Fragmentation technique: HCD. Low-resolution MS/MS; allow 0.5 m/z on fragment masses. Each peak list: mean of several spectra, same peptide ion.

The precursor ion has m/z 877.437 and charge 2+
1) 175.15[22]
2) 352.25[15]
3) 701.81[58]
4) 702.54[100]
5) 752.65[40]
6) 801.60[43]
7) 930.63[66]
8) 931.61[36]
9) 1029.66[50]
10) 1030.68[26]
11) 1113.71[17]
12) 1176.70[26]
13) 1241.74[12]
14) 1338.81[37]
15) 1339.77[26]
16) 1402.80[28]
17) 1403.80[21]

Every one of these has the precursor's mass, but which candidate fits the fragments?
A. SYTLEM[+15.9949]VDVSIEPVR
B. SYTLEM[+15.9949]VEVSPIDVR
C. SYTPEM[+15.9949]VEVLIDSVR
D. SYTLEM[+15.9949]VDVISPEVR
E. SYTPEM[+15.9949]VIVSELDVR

SYTPEM[+15.9949]VEVLIDSVR, option C. Matched b and y ions: 5 for A, 5 for B, 10 for C, 5 for D and 8 for E.

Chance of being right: 0.99
Peak labels: 702.54 y6, 930.63 y8, 701.81 y12++, 1029.66 y9, 801.60 y7, 752.65 y13++, 931.61 y8 isotope, 1402.80 y12, 1176.70 y10, 1030.68 y9 isotope, 175.15 y1, 1403.80 y12 isotope, 352.25 b3